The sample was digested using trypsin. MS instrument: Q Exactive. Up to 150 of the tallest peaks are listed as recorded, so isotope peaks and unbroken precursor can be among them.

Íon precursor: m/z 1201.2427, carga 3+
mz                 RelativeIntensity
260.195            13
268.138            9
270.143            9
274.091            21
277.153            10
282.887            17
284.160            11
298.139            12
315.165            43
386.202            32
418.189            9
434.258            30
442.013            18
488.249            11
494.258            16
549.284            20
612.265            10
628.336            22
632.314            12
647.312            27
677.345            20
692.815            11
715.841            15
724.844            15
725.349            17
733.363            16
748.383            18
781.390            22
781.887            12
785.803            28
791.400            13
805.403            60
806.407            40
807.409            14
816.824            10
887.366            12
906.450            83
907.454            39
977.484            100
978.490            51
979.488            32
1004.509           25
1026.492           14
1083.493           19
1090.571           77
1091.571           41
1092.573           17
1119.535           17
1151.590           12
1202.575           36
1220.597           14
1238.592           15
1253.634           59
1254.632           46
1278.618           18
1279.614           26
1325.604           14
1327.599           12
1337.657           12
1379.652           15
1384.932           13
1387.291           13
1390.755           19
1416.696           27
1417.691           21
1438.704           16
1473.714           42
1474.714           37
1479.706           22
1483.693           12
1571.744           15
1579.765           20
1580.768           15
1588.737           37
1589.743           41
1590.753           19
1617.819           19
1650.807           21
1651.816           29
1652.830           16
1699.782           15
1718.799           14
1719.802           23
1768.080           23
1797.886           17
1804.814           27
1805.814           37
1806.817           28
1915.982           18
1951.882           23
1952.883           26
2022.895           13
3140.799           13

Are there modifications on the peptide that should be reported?
Yes, it bears deamidation on N21.

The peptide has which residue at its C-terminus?
K, lysine.

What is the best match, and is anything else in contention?
TNVANFPGHSGPVTSIAFSEN(+0.98)GYYLATGAQDSSLK
Posterior probability: 0.98

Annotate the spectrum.
260.195	y2
434.258	y4
549.284	y5
677.345	y6
748.383	y7
805.403	y8
906.450	y9
977.484	y10
1090.571	y11
1253.634	y12
1416.696	y13
1473.714	y14
1588.737	y15
1804.814	y17
1951.882	y18
315.165	b3
386.202	b4
647.312	b6
1278.618	b13
1379.652	b14
1579.765	b16
1650.807	b17
1797.886	b18
1699.782	y16-18
298.139	b3-17
724.844	b15-18(2+)
781.390	b16-18(2+)
1719.802	b34-17(2+)
277.153	int. YL
725.349	b15-18(2+) isotope
781.887	b16-18(2+) isotope
806.407	y8 isotope
807.409	y8 2nd isotope
907.454	y9 isotope
978.490	y10 isotope
979.488	y10 2nd isotope
1091.571	y11 isotope
1092.573	y11 2nd isotope
1254.632	y12 isotope
1279.614	b13 isotope
1417.691	y13 isotope
1474.714	y14 isotope
1580.768	b16 isotope
1589.743	y15 isotope
1590.753	y15 2nd isotope
1651.816	b17 isotope
1652.830	b17 2nd isotope
1805.814	y17 isotope
1806.817	y17 2nd isotope
1952.883	y18 isotope

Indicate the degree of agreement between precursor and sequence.
The error is +1.5 ppm relative to the theoretical m/z of 1201.2409.

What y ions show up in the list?
y2, y4, y5, y6, y7, y8, y9, y10, y11, y12, y13, y14, y15, y17 and y18.

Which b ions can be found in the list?
b3, b4, b6, b13, b14, b16, b17 and b18.